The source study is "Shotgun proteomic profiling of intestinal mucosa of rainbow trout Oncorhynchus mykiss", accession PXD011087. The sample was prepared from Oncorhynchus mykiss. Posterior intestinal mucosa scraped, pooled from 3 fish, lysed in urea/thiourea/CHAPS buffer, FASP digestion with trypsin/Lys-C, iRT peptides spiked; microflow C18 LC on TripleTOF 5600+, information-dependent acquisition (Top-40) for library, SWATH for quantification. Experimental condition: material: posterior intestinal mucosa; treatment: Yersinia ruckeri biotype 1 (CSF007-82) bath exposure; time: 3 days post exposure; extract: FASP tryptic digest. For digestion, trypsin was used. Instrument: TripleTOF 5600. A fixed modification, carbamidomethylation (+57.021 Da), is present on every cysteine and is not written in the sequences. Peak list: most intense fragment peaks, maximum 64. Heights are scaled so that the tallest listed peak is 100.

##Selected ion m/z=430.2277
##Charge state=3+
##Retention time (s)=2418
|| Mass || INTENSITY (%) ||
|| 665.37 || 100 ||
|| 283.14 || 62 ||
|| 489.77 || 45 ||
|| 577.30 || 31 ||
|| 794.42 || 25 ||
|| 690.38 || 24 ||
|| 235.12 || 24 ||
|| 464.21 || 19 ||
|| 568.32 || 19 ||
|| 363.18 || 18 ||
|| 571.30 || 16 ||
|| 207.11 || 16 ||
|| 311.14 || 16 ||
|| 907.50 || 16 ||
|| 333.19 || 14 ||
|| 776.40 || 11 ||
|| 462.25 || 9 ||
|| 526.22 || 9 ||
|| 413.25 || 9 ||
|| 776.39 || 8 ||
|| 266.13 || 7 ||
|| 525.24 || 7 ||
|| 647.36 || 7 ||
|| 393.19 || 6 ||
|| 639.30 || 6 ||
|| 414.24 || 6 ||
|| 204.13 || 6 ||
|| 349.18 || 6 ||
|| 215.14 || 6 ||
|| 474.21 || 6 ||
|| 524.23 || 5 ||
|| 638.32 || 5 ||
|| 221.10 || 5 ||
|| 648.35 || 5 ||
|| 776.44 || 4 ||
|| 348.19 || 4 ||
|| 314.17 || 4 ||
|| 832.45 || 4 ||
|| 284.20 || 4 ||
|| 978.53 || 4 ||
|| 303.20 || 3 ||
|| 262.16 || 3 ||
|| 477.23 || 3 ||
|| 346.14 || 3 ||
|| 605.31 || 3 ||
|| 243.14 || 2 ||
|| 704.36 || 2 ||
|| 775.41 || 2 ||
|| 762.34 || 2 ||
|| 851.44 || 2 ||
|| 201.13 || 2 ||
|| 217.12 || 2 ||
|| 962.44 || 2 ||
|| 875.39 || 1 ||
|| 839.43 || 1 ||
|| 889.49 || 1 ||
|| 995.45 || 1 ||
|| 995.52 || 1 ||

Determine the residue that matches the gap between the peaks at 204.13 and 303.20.
The gap amounts to 99.07; the matching residue is valine (V) at residue mass 99.07.

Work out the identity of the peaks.
204.13: y2 +GK | 303.20: y3 +V | 568.32: y5 +HQ | 665.37: y6 +P | 333.19: y6²⁺ | 794.42: y7 +E | 907.50: y8 +L | 978.53: y9 +A | 489.77: y9²⁺ | 571.30: y10²⁺ +Y | 311.14: b2 +FY | 413.25: y4-H2O | 414.24: y4-NH3 | 648.35: y6-NH3 | 776.40: y7-H2O | 889.49: y8-H2O | 283.14: a2 | 266.13: HQ internal | 348.19: YAL internal | 363.18: PHQ internal | 477.23: YALE internal

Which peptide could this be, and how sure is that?
FYALEPHQVGK (almost certain)